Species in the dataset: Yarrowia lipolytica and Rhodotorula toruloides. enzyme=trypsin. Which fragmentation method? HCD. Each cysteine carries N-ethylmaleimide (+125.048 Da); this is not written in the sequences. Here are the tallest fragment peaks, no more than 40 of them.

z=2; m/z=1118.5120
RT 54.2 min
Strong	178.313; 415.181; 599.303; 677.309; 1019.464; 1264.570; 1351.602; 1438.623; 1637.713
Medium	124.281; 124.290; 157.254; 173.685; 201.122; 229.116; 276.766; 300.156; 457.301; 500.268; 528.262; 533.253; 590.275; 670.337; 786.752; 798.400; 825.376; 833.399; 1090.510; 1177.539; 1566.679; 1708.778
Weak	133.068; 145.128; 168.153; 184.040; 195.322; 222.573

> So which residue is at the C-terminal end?
Lysine, written K.

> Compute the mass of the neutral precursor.
Applying (m/z − 1.00728) × 2 yields 2235.009 Da.

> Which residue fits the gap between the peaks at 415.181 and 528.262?
The gap equals 113.081 and corresponds to leucine or isoleucine (L/I), which has a residue mass of 113.084.

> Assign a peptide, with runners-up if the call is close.
DLADLAAQSSSSAGEGVSGGAEEK
Assignment confidence: 99%

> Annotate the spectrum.
y5 = 533.253, y6 = 590.275, y7 = 677.309, y9 = 833.399, y11 = 1019.464, y12 = 1090.510, y13 = 1177.539, y14 = 1264.570, y15 = 1351.602, y16 = 1438.623, y17 = 1566.679, y18 = 1637.713, y19 = 1708.778, b2 = 229.116, b3 = 300.156, b4 = 415.181, b5 = 528.262, b6 = 599.303, b7 = 670.337, b8 = 798.400, a2 = 201.122, a5 = 500.268

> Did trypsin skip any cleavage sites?
No missed sites.

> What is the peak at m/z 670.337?
That peak, m/z 670.337, is b7: the first 7 residues (DLADLAA), charge 1+.